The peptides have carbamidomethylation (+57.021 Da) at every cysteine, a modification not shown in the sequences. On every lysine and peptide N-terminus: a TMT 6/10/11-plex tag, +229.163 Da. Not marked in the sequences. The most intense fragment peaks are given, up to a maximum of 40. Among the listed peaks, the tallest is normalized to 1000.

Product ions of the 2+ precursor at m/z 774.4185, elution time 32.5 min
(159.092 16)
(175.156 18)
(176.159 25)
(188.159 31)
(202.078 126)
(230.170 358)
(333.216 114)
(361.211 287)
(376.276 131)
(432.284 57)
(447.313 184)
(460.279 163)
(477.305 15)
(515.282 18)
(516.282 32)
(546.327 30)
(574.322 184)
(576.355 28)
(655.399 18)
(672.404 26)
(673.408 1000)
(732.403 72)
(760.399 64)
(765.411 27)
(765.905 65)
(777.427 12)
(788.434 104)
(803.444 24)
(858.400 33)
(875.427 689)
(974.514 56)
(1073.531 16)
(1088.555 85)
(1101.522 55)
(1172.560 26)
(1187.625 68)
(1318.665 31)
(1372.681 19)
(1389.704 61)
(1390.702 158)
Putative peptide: MVNWDPEAK
Reliability: very high
Modifications: only the fixed ones; Chemical formula: C64[13C]8H112N14[15N]2O19S; Mass error: +0.3 ppm; Explained intensity: 87%; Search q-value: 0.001; Observed mass: 1546.822 Da; Order taken from the database: none
Annotation: y1 at 376.276; y2 at 447.313; y3 at 576.355; y4 at 673.408; y5 at 788.434; y6 at 974.514; y7 at 1088.555; y8 at 1187.625; b1 at 361.211; b2 at 460.279; b3 at 574.322; b4 at 760.399; b5 at 875.427; b7 at 1101.522; b8 at 1172.560; y4-H2O at 655.399; b5-NH3 at 858.400; a1 at 333.216; a2 at 432.284; a3 at 546.327; a4 at 732.403; a7 at 1073.531; p-H2O^2 at 765.411; p-NH3^2 at 765.905; imm W at 159.092; whole tag at 230.170

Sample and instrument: Sampled organism(s): Chryseobacterium sp. P567. The enzyme used for digestion was trypsin. Which instrument and fragmentation? Orbitrap Exploris 480 and HCD.